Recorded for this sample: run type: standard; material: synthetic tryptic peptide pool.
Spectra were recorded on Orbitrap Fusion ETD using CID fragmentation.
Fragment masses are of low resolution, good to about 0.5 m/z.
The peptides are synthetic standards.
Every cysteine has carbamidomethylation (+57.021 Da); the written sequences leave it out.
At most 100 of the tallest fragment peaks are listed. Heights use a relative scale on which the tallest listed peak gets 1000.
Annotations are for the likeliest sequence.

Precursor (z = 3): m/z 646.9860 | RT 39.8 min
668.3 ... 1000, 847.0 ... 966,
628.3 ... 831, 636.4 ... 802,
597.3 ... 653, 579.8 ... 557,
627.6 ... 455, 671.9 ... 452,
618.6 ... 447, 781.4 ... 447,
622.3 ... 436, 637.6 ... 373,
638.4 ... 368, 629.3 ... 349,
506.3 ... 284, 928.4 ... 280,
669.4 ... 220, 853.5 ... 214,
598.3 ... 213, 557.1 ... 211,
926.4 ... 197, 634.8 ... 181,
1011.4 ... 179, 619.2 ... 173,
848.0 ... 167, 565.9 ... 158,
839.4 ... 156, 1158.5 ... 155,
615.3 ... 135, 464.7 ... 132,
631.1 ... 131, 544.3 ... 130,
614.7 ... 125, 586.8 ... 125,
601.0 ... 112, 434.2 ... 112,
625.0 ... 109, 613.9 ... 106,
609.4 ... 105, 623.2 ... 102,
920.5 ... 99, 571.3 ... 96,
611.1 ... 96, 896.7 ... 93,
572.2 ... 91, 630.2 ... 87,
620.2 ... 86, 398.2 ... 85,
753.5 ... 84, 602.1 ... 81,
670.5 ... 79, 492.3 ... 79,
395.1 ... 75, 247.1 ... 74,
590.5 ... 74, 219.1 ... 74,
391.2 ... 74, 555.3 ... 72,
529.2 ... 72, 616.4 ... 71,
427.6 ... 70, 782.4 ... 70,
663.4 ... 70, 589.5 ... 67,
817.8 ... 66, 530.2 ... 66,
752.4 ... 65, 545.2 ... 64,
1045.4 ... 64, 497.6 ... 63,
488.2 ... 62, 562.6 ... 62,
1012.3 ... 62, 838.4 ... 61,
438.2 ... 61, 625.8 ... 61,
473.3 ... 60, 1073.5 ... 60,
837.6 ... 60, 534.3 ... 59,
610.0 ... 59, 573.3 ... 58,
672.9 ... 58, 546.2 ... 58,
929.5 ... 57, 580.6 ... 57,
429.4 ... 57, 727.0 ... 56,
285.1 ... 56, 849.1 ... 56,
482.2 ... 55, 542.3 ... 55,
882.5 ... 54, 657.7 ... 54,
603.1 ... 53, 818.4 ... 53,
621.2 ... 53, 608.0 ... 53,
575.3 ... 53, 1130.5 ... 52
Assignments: a2 219.1, b2 247.1, y7++ 391.2, y4 434.2, y8++ 464.7, b8++ 506.3, y9++ 529.2, b9++ 579.8, y5 597.3, y5 isotope 598.3, y10++ 611.1, y15+++ 613.9, b10++ 636.4, y6 668.3, y6 isotope 669.4, b11++ 671.9, b12++ 753.5, y7 781.4, y7 isotope 782.4, y14++ 847.0, b14++ 853.5, b7 882.5, y15++ 920.5, y8 928.4, y8 isotope 929.5, b8 1011.4, b8 isotope 1012.3, b9 1158.5
Leading candidate: VFMARNYEFLAYEASK
Conf.: secure, 99%
Calculated monoisotopic mass: 1937.9346 Da; Error: +0.8 ppm; Observed mass: 1937.936 Da